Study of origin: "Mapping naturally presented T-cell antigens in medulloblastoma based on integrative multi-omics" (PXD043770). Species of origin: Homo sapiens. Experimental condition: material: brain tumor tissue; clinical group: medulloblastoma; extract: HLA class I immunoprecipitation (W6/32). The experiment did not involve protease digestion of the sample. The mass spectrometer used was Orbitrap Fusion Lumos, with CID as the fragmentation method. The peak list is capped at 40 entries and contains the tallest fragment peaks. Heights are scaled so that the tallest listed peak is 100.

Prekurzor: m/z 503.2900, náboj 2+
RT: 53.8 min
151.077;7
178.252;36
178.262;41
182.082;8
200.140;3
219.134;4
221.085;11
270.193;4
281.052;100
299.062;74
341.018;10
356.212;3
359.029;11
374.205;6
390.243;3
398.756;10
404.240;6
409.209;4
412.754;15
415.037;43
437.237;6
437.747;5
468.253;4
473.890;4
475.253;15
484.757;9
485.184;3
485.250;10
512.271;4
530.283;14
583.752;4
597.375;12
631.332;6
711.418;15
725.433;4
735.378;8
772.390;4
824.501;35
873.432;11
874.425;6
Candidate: IDRLVNIY
Certainty: moderate, 75%
Close rivals: anything else - very weak, 25%
Neutral mass: 1004.565 Da
Explained peaks: y1 at 182.082 | y3 at 409.209 | b5 at 597.375 | b6 at 711.418 | b6++ at 356.212 | b7 at 824.501 | b7++ at 412.754 | y7-H2O++ at 437.747 | b7-NH3++ at 404.240
Likely co-fragmented peptide: TLSEVTNQL (2+, m/z 502.77): y3 at 374.205 | y4 at 475.253 | b5 at 530.283 | b6 at 631.332 | b8 at 873.432